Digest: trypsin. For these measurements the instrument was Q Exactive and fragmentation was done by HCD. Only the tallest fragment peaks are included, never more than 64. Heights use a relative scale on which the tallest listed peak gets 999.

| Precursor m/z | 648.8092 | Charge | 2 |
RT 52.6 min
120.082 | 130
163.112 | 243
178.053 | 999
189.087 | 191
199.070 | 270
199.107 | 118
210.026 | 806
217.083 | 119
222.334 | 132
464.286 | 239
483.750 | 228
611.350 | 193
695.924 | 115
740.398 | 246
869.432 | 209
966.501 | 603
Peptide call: DTNPEEFGFLK
Probability: 0.99
Modified residues: none
Calculated mass: 1295.6034 Da
Cleavages seen: 6 of 10
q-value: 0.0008
Order not shown by the fragments: D1-T2, G8-K11
Ions assigned: {"y4": 464.286, "y5": 611.350, "y6": 740.398, "y7": 869.432, "y8": 966.501, "y8(2+)": 483.750, "b2": 217.083, "b2-18": 199.070, "a2": 189.087, "imm F": 120.082}